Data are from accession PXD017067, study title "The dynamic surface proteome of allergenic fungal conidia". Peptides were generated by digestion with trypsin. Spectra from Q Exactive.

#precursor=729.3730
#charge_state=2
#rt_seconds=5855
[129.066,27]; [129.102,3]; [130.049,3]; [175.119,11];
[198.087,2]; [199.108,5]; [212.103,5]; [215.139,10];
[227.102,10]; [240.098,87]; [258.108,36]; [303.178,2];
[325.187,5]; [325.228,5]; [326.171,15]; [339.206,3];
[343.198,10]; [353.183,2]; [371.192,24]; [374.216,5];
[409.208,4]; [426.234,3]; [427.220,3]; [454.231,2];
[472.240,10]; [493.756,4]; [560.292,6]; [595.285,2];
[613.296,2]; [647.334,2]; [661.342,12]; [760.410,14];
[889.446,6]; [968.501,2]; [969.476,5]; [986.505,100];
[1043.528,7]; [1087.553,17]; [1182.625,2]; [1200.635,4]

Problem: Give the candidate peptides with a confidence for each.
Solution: (ac)-SQLTPEVTWAQR (99%)

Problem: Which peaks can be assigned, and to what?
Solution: {"b1": 130.049, "y1": 175.119, "internal-TP": 199.108, "internal-LT": 215.139, "internal-PE": 227.102, "b2-H2O": 240.098, "b2": 258.108, "y2": 303.178, "internal-PEV": 326.171, "a3": 343.198, "b3-H2O": 353.183, "b3": 371.192, "y3": 374.216, "internal-TPEV": 427.220, "b4-H2O": 454.231, "b4": 472.240, "y8^2": 493.756, "y4": 560.292, "internal-PEVTW": 613.296, "y5": 661.342, "y6": 760.410, "y7": 889.446, "y8-H2O": 968.501, "y8-NH3": 969.476, "y8": 986.505, "y9": 1087.553, "y10-H2O": 1182.625, "y10": 1200.635}

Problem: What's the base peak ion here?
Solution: That peak, m/z 986.505, is y8: the last 8 residues (PEVTWAQR), charge 1+.

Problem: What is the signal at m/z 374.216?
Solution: The ion observed at m/z 374.216 is y3. It represents the last 3 residues (AQR), charge 1+.